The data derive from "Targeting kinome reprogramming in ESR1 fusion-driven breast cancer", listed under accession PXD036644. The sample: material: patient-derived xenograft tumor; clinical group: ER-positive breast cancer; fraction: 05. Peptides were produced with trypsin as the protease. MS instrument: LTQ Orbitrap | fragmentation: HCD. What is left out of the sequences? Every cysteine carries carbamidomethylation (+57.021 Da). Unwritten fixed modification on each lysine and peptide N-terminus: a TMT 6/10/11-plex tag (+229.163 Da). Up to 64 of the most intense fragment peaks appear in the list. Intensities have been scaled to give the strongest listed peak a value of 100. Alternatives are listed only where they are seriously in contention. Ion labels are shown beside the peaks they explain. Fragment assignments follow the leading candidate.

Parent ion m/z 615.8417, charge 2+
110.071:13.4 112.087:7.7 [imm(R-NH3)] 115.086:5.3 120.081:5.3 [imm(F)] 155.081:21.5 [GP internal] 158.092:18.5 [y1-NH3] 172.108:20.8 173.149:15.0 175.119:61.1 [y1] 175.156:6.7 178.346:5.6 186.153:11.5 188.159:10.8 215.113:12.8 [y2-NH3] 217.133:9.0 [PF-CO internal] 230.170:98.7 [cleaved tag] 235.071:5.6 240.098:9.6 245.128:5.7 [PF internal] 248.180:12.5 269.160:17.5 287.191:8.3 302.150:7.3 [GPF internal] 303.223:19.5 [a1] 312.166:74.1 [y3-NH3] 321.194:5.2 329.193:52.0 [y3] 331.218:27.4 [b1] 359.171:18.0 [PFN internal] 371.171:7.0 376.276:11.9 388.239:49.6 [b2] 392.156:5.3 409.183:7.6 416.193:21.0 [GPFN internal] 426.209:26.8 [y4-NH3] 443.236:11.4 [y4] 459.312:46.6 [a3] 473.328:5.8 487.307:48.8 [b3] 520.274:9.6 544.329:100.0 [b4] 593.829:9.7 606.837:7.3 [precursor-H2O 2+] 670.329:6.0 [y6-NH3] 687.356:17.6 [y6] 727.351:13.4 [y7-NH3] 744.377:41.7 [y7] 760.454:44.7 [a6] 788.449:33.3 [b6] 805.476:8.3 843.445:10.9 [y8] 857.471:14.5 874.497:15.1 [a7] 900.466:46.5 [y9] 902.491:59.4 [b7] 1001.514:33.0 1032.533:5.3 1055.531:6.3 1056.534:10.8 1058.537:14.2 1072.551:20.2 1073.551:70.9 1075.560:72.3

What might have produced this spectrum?
TGVGPFNPGR [0.99]

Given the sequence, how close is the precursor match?
The calculated value is m/z 615.8433, and the resulting error is -2.5 ppm.

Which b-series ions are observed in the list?
b1, b2, b3, b4, b6 and b7.

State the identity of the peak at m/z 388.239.
The signal at m/z 388.239 is annotated b2: the first 2 residues (TG), charge 1+.

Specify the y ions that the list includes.
y1, y3, y4, y6, y7, y8 and y9.